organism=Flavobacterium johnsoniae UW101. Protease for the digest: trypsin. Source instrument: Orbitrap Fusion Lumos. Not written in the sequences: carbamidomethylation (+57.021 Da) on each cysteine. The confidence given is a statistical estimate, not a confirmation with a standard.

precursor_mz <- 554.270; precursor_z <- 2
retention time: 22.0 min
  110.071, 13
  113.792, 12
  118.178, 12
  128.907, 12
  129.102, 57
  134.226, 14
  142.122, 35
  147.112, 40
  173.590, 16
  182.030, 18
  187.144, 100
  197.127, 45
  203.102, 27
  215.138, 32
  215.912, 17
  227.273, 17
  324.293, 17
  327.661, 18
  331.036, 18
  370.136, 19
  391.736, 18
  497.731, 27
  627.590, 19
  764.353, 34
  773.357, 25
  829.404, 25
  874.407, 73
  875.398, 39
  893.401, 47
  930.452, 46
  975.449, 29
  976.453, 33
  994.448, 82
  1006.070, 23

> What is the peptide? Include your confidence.
ITENNM(ox)ELK (confident, 98%)

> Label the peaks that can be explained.
129.102 -> y1-H2O, 147.112 -> y1, 187.144 -> a2, 197.127 -> b2-H2O, 215.138 -> b2, 497.731 -> y8++, 764.353 -> y6, 829.404 -> y7-CH4SO, 875.398 -> y7-H2O, 893.401 -> y7, 930.452 -> y8-CH4SO, 994.448 -> y8